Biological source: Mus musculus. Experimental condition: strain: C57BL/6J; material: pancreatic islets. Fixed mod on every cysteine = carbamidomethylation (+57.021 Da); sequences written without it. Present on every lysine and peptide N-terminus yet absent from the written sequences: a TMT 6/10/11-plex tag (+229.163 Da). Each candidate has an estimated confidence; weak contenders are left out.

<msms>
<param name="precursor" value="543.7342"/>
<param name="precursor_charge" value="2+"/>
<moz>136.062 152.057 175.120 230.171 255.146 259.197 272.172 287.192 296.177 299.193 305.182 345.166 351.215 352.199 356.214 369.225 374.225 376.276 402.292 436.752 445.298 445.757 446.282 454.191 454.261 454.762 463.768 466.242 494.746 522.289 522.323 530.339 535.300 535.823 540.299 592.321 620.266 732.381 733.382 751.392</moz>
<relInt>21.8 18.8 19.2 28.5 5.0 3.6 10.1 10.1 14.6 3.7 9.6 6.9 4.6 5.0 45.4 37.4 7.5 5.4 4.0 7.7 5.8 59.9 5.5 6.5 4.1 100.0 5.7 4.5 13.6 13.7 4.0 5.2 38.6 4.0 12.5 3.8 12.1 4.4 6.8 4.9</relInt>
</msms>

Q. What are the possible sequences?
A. GS[Phospho]S[Phospho]PPPR
Match probability: 90%
Close rivals: GS[Phospho]PS[Phospho]PPR (confidence 10%)
The order of two neighbouring residues is in doubt.

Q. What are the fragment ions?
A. 175.120 (y1), 272.172 (y2), 369.225 (y3), 287.192 (b1), 454.191 (b2), 255.146 (y2-NH3), 351.215 (y3-H2O), 352.199 (y3-NH3), 535.300 (y5-H3PO4), 356.214 (b2-H3PO4), 620.266 (b4-H3PO4), 259.197 (a1), 494.746 (precursor-H3PO4²⁺), 230.171 (tag ion)